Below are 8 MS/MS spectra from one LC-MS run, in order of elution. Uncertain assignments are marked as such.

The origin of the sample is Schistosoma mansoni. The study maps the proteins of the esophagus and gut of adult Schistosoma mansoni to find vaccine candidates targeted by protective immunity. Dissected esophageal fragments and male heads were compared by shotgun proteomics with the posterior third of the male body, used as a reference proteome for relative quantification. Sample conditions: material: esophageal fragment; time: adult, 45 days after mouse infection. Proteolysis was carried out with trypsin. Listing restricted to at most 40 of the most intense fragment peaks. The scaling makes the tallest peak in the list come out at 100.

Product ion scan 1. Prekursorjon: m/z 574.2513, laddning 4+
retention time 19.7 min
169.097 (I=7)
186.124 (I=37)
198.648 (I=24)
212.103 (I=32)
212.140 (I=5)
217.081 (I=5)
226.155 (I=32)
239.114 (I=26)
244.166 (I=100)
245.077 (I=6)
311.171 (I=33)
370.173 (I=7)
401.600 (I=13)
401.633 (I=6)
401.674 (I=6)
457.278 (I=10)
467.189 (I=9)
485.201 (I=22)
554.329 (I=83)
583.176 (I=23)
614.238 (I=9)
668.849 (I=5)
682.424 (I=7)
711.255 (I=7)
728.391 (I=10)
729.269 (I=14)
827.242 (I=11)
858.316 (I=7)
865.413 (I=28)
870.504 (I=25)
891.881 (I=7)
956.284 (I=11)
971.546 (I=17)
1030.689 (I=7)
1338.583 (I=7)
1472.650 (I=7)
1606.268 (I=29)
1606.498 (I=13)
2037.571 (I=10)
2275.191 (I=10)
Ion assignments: none made
Call: no peptide assigned

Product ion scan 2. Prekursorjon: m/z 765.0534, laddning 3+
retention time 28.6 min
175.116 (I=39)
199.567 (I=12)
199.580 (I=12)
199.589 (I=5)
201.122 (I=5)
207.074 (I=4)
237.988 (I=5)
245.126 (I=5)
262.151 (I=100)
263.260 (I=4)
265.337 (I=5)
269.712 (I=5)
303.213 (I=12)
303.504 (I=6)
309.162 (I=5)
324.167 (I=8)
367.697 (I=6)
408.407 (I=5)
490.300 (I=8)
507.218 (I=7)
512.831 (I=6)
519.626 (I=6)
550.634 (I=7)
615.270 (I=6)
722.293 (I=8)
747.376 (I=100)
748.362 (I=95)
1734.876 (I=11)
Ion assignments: none made
Call: no reliable match

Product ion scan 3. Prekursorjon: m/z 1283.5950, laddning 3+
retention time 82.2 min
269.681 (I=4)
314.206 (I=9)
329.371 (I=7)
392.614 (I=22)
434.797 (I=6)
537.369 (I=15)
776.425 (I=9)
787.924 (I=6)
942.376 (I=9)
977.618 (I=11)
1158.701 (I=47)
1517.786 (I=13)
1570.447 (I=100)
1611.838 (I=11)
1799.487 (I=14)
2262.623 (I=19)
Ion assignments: {"314.21": "b3", "776.43": "y6", "1158.70": "y9", "1517.79": "y12"}
Call: SLLTDDSINYTPFNFEDEDDDEDIRIPIRIDY (confidence 60%) or anything else (confidence 40%)

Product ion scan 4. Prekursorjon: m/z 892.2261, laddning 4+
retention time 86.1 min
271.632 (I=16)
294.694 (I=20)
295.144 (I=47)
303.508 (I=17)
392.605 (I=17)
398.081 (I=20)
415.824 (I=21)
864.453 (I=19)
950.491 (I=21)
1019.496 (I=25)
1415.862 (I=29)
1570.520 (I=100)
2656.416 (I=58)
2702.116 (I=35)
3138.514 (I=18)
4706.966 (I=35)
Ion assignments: none made
Call: not identified

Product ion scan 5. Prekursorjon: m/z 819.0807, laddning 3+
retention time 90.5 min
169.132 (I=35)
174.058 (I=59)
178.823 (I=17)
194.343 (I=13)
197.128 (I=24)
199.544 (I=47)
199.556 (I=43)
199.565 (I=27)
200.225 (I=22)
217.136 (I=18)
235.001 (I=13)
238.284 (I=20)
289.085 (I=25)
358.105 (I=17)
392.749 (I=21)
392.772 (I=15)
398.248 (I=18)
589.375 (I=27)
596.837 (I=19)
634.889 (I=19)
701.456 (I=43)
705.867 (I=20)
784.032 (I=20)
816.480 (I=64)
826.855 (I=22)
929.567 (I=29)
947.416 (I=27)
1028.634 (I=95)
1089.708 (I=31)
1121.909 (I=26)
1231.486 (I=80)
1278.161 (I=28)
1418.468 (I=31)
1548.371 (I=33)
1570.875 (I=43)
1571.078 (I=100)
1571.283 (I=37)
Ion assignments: {"816.48": "y7", "929.57": "y8", "1028.63": "y9"}
Call: NYSSWPSVVYEDVIKYAHGLK (confidence 60%) or anything else (confidence 40%)

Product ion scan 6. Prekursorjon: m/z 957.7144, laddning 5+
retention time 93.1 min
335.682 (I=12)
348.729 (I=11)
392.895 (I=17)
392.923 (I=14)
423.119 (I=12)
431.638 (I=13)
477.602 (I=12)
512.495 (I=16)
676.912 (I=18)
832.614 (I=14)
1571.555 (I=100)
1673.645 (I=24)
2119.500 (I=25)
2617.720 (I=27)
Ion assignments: none made
Call: unidentified

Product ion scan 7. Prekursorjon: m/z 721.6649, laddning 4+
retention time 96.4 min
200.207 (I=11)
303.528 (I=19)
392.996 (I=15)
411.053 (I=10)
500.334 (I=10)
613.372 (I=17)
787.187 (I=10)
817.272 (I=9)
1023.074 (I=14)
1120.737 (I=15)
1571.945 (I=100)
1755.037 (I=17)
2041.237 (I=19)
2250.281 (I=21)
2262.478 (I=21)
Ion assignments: none made
Call: unidentified

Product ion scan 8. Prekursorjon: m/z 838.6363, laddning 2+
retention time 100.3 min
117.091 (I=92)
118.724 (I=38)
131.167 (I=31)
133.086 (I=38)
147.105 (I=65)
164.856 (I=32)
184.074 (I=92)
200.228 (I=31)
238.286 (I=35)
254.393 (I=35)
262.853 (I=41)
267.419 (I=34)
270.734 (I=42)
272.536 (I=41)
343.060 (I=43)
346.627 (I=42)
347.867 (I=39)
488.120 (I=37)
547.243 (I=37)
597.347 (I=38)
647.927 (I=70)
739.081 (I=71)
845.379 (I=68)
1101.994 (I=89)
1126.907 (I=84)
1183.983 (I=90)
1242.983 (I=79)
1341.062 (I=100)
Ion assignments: none made
Call: unknown